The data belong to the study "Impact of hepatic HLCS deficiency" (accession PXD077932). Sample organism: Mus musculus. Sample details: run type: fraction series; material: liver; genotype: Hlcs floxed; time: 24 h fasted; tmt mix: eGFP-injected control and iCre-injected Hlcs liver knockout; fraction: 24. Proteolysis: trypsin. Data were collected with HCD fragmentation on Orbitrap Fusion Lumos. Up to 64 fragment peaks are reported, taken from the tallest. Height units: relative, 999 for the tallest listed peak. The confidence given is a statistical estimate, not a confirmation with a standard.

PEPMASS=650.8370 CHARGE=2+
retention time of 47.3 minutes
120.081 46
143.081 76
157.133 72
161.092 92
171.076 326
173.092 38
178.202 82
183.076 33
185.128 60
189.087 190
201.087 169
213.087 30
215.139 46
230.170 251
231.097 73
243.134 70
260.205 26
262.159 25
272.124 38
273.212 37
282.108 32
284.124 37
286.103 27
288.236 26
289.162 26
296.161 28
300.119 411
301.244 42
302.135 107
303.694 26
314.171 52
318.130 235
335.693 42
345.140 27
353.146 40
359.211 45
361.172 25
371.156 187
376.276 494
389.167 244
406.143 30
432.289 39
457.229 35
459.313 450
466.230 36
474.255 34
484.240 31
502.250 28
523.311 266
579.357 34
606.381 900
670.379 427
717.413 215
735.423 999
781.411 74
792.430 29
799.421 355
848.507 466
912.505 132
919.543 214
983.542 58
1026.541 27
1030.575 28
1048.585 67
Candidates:
  STEALEFM[Oxidation]K[TMT6plex]: 0.99
Modified residues: oxidation on M8 and a TMT 6/10/11-plex tag on K9
Molecular formula: C54[13C]4H94N11[15N]O19S
Monoisotopic mass: 1299.6583 Da
Precursor mass error: +0.8 ppm
Intensity explained: 88%
Cleavages seen: 7 of 8
Source protein: BSD domain-containing protein 1 (Bsdc1, Q80Y55)
Position in protein: 25-33
Species: Mus musculus
Observed mass: 1299.659 Da
Residues whose order the peaks leave open: S1-T2
Explained peaks:
- Imm-F, 120.08
- int. AL-CO, 157.13
- a2, 161.09
- b2-H2O, 171.08
- int. EA-CO, 173.09
- int. EA-H2O, 183.08
- int. AL, 185.13
- b2, 189.09
- int. EA, 201.09
- int. TE-H2O, 213.09
- int. LE-CO, 215.14
- cleaved tag, 230.17
- int. TE, 231.10
- int. LE, 243.13
- int. TEA-H2O, 284.12
- int. EAL-H2O, 296.16
- b3-H2O, 300.12
- int. TEA, 302.14
- int. EAL, 314.17
- b3, 318.13
- a4, 361.17
- b4-H2O, 371.16
- y1, 376.28
- b4, 389.17
- y2-CH4SO, 459.31
- a5, 474.26
- b5-H2O, 484.24
- b5, 502.25
- y2, 523.31
- y3-CH4SO, 606.38
- y3, 670.38
- y4-CH4SO, 735.42
- y4-H2O, 781.41
- y4, 799.42
- y5-CH4SO, 848.51
- y5, 912.51
- y6-CH4SO, 919.54
- y6, 983.54
- y7-CH4SO, 1048.59